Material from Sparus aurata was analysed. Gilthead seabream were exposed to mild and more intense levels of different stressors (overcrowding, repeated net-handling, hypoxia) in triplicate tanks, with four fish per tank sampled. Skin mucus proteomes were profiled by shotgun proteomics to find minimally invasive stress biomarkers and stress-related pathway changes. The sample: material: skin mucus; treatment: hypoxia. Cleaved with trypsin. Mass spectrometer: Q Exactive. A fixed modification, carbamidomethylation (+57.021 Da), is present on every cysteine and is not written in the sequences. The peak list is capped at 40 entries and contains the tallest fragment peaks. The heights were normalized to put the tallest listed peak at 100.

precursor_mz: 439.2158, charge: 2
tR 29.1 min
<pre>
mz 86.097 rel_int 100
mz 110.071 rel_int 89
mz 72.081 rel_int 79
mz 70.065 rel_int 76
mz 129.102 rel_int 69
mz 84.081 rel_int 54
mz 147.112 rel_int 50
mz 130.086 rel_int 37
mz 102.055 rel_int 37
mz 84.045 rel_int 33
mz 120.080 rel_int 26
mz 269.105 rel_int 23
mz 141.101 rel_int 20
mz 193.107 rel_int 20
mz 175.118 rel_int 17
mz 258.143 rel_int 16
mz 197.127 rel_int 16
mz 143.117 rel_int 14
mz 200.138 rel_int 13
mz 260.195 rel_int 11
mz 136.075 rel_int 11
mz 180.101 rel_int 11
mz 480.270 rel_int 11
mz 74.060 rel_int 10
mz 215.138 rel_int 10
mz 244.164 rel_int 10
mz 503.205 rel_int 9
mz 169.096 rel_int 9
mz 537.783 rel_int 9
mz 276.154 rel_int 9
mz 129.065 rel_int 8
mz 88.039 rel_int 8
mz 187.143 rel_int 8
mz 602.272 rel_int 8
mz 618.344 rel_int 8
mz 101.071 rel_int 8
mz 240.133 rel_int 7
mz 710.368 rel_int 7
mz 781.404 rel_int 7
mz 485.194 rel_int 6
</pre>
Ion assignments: 147.11 [y1 +K], 276.15 [y2 +E], 269.11 [b2 +HM], 503.21 [b4 +SF], 602.27 [b5 +V], 129.10 [y1-H2O], 130.09 [y1-NH3], 258.14 [y2-H2O], 485.19 [b4-H2O], 72.08 [imm V], 84.05 [imm E-H2O], 84.08 [imm K-NH3], 102.06 [imm E], 110.07 [imm H], 120.08 [imm F]
Peptide: HMSFVEK (confidence 0.99)
Modifications: none
Chemical formula: C39H60N10O11S
Calculated mass: 876.4164 Da
Precursor mass error: +0.8 ppm
Neutral mass: 876.417 Da
Order not fixed by the main ion series: H1-M2, S3-F4